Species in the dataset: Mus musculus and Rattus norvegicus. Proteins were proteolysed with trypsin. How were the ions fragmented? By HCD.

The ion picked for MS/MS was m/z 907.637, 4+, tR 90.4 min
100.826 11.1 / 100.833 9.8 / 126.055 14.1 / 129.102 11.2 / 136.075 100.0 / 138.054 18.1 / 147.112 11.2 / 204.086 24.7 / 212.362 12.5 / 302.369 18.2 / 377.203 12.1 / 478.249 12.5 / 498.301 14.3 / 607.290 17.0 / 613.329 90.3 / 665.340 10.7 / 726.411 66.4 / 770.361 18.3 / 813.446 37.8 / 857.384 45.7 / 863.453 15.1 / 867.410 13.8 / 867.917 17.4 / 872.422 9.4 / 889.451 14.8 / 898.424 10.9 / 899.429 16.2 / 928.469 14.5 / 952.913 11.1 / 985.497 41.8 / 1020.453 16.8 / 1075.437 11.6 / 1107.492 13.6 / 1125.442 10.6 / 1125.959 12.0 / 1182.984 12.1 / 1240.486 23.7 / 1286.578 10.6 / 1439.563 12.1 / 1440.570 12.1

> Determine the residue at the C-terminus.
Lysine, symbol K.

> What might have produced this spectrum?
1. RLLDDISN[+0.9840]GYDDTEDGGHTLGDC[+57.0215]SYSYETTEK: 98%

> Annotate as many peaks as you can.
147.112 y1; 377.203 y3; 478.249 y4; 607.290 y5; 770.361 y6; 857.384 y7; 1020.453 y8; 1107.492 y9; 1439.563 y12; 952.913 y17 2+; 1125.442 y20 2+; 1182.984 y21 2+; 1240.486 y22 2+; 498.301 b4; 613.329 b5; 726.411 b6; 813.446 b7; 928.469 b8; 985.497 b9; 129.102 y1-H2O; 136.075 immonium Y; 1125.959 y20 2+ isotope; 1440.570 y12 isotope